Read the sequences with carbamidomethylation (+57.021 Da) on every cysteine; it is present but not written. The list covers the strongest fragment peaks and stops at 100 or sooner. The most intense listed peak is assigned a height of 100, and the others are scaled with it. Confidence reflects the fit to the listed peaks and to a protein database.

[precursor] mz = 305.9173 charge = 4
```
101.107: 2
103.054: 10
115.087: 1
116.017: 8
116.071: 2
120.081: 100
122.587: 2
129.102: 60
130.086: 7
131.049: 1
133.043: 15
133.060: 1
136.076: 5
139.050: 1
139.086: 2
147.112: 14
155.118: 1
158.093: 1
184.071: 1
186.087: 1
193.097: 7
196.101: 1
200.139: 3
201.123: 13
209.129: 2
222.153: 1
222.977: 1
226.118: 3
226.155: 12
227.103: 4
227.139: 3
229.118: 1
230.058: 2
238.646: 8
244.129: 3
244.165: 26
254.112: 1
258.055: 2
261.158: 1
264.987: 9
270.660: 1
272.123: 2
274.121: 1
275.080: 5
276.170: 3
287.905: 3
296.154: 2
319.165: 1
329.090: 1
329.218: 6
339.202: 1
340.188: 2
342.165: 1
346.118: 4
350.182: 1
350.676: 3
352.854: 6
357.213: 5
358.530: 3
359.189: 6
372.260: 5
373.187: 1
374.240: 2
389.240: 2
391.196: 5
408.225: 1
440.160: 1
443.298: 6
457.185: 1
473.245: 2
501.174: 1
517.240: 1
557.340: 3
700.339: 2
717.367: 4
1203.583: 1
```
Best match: FKDICNAKPK [99%]
Elemental formula: C54H89N15O15S; Monoisotopic mass: 1219.6383 Da; Mass error: +1.4 ppm; Matched intensity: 75%; Protein match: Antithrombin-III (antithrombin, Q9PTA8); Observed mass: 1219.640 Da; Peptide ends: one end was not made by the enzyme; Order taken from the database: none
Peaks accounted for: 147.112 [y1] | 244.165 [y2] | 122.587 [y2++] | 372.260 [y3] | 443.298 [y4] | 222.153 [y4++] | 557.340 [y5] | 717.367 [y6] | 359.189 [y6++] | 473.245 [y8++] | 358.530 [y9+++] | 276.170 [b2] | 391.196 [b3] | 196.101 [b3++] | 129.102 [y1-H2O] | 130.086 [y1-NH3] | 226.155 [y2-H2O] | 227.139 [y2-NH3] | 270.660 [y5-NH3++] | 700.339 [y6-NH3] | 350.676 [y6-NH3++] | 373.187 [b3-H2O] | 244.129 [b4-NH3++] | 158.093 [NA-CO internal] | 186.087 [NA internal] | 200.139 [AK internal] | 201.123 [DI-CO internal] | 229.118 [DI internal] | 274.121 [IC internal] | 275.080 [CN internal] | 346.118 [CNA internal] | 357.213 [KDI internal] | 517.240 [KDIC internal] | 101.107 [Imm-K] | 120.081 [Imm-F] | 133.043 [Imm-C(cam)]

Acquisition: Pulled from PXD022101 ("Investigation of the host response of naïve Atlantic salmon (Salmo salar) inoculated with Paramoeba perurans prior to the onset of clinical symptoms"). The sample originates from Salmo salar. Serum diluted in Tris/SDS buffer, reduced with DTT, FASP clean-up, iodoacetamide alkylation, trypsin digestion, C18 StageTip desalting; 60 min C18 nanoLC gradient, Q Exactive data-dependent top-12 HCD, label-free. Protein cleavage by trypsin. Spectra from Q Exactive, fragmentation method HCD.